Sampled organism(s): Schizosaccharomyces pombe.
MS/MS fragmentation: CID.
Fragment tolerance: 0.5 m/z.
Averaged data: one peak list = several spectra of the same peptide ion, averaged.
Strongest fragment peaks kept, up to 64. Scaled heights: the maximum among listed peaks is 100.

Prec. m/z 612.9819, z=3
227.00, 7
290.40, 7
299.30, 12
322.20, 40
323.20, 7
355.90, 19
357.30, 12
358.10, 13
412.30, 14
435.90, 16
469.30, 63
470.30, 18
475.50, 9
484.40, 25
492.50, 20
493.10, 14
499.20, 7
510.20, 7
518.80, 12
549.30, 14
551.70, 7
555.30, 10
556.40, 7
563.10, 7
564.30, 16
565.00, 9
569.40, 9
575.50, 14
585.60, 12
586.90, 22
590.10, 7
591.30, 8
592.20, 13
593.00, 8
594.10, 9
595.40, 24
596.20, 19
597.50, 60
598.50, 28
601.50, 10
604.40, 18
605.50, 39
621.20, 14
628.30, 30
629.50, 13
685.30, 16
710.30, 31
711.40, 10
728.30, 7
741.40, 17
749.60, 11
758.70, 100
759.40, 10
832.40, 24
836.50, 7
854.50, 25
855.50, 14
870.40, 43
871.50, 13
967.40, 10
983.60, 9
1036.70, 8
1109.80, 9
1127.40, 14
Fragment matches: 299.30: b3 or y4²⁺, 322.20: y2, 355.90: y5²⁺, 412.30: b4, 435.90: y6²⁺, 469.30: y3, 470.30: y3 iso1, 484.40: b9²⁺, 492.50: y7²⁺, 499.20: b5, 564.30: b10²⁺, 597.50: y4, 598.50: y4 iso1, 605.50: y9²⁺, 621.20: b11²⁺, 628.30: b6, 685.30: b12²⁺, 710.30: y5, 711.40: y5 iso1, 749.60: b13-H2O²⁺, 758.70: b13²⁺, 832.40: b14²⁺, 836.50: b8-H2O, 854.50: b8, 855.50: b8 iso1, 870.40: y6, 871.50: y6 iso1, 967.40: b9, 983.60: y7, 1127.40: b10
Likeliest peptide: QGILSEPELC[+57.0215]IQFFR
Certainty: almost certain, 99%
Modified residues: carbamidomethylation on C10
Calculated mass: 1835.9240 Da
Backbone bonds with an ion: 10 of 14
Protein match: General negative regulator of transcription subunit 1 (not1, P87112)
Residues: 1618-1632
Species: Schizosaccharomyces pombe